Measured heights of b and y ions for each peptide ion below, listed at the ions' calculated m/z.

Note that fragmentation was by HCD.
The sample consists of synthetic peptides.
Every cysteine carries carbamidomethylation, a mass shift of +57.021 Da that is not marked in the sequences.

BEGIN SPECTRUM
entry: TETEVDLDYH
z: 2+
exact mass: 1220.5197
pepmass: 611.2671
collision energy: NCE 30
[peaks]
• '156.077' '35' (y1)
• '231.098' '100' (b2)
• '319.140' '44' (y2)
• '332.145' '13' (b3)
• '434.167' '19' (y3)
• '461.188' '7' (b4)
• '496.222' '3' (y8(2+))
• '547.251' '18' (y4)
• '662.278' '37' (y5)
• '761.346' '40' (y6)
• '890.389' '19' (y7)
• '991.437' '51' (y8)
END SPECTRUM

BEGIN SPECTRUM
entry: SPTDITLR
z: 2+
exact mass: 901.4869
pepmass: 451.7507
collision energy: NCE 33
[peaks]
• '175.119' '48' (y1)
• '185.092' '24' (b2)
• '286.140' '4' (b3)
• '288.203' '20' (y2)
• '389.251' '28' (y3)
• '401.167' '5' (b4)
• '408.235' '31' (y7(2+))
• '502.335' '48' (y4)
• '617.362' '61' (y5)
• '718.409' '100' (y6)
• '728.383' '13' (b7)
• '815.462' '6' (y7)
END SPECTRUM

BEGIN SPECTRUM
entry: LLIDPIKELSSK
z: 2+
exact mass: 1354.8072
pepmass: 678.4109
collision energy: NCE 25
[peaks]
• '147.113' '11' (y1)
• '227.175' '86' (b2)
• '234.145' '11' (y2)
• '321.177' '11' (y3)
• '340.259' '13' (b3)
• '434.261' '11' (y4)
• '451.271' '28' (y8(2+))
• '455.286' '35' (b4)
• '508.785' '27' (y9(2+))
• '552.339' '2' (b5)
• '563.304' '6' (y5)
• '565.327' '100' (y10(2+))
• '621.869' '35' (y11(2+))
• '665.423' '3' (b6)
• '691.398' '7' (y6)
• '804.483' '2' (y7)
• '901.535' '78' (y8)
• '922.561' '8' (b8)
• '1016.562' '52' (y9)
• '1035.645' '6' (b9)
• '1122.677' '7' (b10)
• '1129.646' '45' (y10)
• '1209.709' '4' (b11)
• '1242.730' '3' (y11)
END SPECTRUM

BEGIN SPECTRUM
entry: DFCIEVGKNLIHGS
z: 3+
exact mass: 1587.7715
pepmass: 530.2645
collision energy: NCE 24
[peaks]
• '106.050' '3' (y1)
• '263.103' '16' (b2)
• '300.130' '5' (y3)
• '413.233' '5' (y8(2+))
• '423.133' '7' (b3)
• '462.767' '5' (y9(2+))
• '526.298' '1' (y5)
• '527.288' '14' (y10(2+))
• '583.830' '30' (y11(2+))
• '640.341' '3' (y6)
• '663.845' '100' (y12(2+))
• '742.372' '7' (b13(2+))
• '825.458' '1' (y8)
END SPECTRUM

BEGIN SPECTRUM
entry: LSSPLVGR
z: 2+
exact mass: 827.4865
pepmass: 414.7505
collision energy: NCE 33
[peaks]
• '175.119' '30' (y1)
• '201.123' '21' (b2)
• '232.140' '19' (y2)
• '271.176' '58' (y5(2+))
• '314.692' '6' (y6(2+))
• '331.209' '60' (y3)
• '385.208' '4' (b4)
• '444.293' '58' (y4)
• '541.346' '100' (y5)
• '628.378' '83' (y6)
• '715.410' '87' (y7)
END SPECTRUM

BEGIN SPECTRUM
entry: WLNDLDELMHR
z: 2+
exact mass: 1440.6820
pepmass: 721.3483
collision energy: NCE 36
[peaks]
• '175.119' '72' (y1)
• '300.171' '20' (b2)
• '312.178' '23' (y2)
• '414.214' '4' (b3)
• '443.218' '25' (y3)
• '457.232' '2' (y7(2+))
• '529.241' '5' (b4)
• '556.302' '33' (y4)
• '571.767' '4' (y9(2+))
• '685.345' '67' (y5)
• '800.372' '63' (y6)
• '913.456' '57' (y7)
• '1028.483' '39' (y8)
• '1142.526' '100' (y9)
• '1255.610' '28' (y10)
END SPECTRUM

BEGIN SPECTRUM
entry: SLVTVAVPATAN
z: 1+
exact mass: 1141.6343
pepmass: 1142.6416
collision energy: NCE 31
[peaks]
• '133.061' '4' (y1)
• '201.123' '10' (b2)
• '204.098' '1' (y2)
• '300.192' '8' (b3)
• '305.146' '8' (y3)
• '376.183' '2' (y4)
• '401.239' '10' (b4)
• '473.235' '100' (y5)
• '500.308' '11' (b5)
• '571.345' '38' (b6)
• '572.304' '11' (y6)
• '643.341' '1' (y7)
• '670.413' '7' (b7)
END SPECTRUM

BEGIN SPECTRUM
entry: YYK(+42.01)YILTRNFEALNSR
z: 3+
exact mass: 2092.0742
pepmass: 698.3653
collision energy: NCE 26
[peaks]
• '327.134' '6' (b2)
• '489.278' '1' (y4)
• '497.239' '25' (b3)
• '553.789' '4' (y9(2+))
• '560.315' '7' (y5)
• '604.313' '12' (y10(2+))
• '629.335' '1' (b9(2+))
• '660.303' '3' (b4)
• '660.855' '28' (y11(2+))
• '689.358' '7' (y6)
• '702.869' '2' (b10(2+))
• '717.397' '34' (y12(2+))
• '773.387' '2' (b5)
• '798.928' '100' (y13(2+))
• '836.426' '1' (y7)
• '883.981' '89' (y14(2+))
• '950.469' '3' (y8)
• '965.513' '18' (y15(2+))
END SPECTRUM

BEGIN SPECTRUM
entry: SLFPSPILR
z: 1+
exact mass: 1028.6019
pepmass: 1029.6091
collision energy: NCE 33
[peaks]
• '175.119' '100' (y1)
• '201.123' '15' (b2)
• '288.203' '9' (y2)
• '348.192' '19' (b3)
• '445.245' '12' (b4)
• '498.340' '33' (y4)
• '682.425' '36' (y6)
• '742.413' '11' (b7)
• '829.493' '11' (y7)
END SPECTRUM